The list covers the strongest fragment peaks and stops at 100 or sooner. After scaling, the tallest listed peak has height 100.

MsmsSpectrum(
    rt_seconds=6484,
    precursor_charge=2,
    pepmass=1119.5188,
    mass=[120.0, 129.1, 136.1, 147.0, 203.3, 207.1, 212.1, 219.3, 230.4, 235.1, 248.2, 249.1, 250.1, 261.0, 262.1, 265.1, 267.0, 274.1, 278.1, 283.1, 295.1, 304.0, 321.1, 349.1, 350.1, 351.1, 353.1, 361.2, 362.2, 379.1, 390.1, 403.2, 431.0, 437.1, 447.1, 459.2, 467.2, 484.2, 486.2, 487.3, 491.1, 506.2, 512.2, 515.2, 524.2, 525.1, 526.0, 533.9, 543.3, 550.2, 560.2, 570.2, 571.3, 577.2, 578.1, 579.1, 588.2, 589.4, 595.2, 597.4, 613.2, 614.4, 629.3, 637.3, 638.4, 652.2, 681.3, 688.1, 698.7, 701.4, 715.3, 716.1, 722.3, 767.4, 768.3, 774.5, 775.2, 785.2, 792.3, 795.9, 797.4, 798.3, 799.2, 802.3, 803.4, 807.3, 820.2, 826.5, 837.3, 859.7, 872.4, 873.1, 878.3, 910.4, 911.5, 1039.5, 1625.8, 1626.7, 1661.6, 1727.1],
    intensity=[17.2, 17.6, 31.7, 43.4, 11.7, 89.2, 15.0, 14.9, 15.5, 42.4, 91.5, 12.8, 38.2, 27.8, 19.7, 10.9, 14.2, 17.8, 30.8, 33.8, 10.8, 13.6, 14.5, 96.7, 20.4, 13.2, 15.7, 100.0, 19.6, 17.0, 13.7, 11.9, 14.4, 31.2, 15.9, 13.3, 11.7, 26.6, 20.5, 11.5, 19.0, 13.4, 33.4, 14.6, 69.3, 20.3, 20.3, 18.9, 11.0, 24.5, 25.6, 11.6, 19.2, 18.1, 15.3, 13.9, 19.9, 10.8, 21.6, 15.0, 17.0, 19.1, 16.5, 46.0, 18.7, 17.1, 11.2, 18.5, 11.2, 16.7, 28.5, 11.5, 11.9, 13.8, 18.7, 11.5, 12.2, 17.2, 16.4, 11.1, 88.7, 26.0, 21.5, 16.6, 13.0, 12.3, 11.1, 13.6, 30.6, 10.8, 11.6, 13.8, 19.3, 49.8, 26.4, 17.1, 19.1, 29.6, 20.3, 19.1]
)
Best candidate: SFNYTGDSQAQELC[Carbamidomethyl]LYLTK
Confidence in the match: 99%
Modified residues: carbamidomethylation on C14 | Error: -3.6 ppm | Explained intensity: 49% | Bond coverage: 14 of 18 | Protein: Gamma-tubulin complex component 2 (Tubgcp2, Q921G8) | Residues: 363-381 | Protein's organism: Mus musculus | Precursor neutral mass: 2237.023 Da | Stretches of unproven order: S1-F2, G6-D7, Q9-Q11
Annotation:
imm(F) 120.0
y1-H2O 129.1
imm(Y) 136.1
y1 147.0
a2 207.1
b2 235.1
y2 248.2
a3 321.1
b3 349.1
b3 isotope 350.1
y3 361.2
y3 isotope 362.2
a4 484.2
b4 512.2
y4 524.2
y4 isotope 525.1
b5-H2O 595.2
b5 613.2
y5 637.3
y5 isotope 638.4
b6-H2O 652.2
b7-NH3 768.3
b7 785.2
y6 797.4
y6 isotope 798.3
b8 872.4
y7 910.4
y7 isotope 911.5
y8 1039.5
y14 1625.8

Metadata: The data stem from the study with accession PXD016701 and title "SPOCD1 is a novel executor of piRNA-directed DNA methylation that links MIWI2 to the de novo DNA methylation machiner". Organism of origin: Mus musculus. Peptides were generated by digestion with trypsin. Acquisition: HCD on Orbitrap Fusion Lumos. Fragments were measured at unit resolution, so match them within 0.5 m/z.